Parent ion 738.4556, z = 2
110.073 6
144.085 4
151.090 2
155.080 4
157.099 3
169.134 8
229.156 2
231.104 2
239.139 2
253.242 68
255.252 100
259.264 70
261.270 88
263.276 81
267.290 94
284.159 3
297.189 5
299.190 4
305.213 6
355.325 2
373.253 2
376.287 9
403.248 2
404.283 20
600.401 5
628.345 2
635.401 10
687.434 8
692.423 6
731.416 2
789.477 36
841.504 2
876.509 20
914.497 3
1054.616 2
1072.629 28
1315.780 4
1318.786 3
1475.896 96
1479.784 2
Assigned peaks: 635.40 y3 +PSK(+304.21) | 692.42 y4 +G | 789.48 y5 +P | 876.51 y6 +S | 1072.63 y8 +PV | 404.28 b1 +(+304.21)-V | 600.40 b3 +PV | 687.43 b4 +S | 841.50 b6 +PG | 1054.62 y8-H2O | 376.29 a1 | 1475.90 p | 305.21 whole tag
Ranking:
  (+304.21)-VPVSPGPSK(+304.21) - 0.99
Modifications: a TMTpro tag on the N-terminus and a TMTpro tag on K9 | Precursor mass error: -2.6 ppm | Matched intensity: 30% | Cleavages seen: 5 of 8 | Residues whose order the peaks leave open: P2-V3, P7-K9

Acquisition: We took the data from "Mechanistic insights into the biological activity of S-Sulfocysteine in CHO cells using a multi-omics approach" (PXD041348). The sample was obtained from Cricetulus griseus. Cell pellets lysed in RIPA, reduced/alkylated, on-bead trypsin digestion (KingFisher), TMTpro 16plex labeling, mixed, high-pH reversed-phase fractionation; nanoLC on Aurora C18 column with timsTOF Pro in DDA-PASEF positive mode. Sample details: run type: fraction series; strain: CHO-K1 GS; material: cells; extract: tryptic peptides, high pH reversed-phase fraction; fraction: fraction 4. Protein digestion was performed with trypsin. For these measurements the instrument was timsTOF Pro.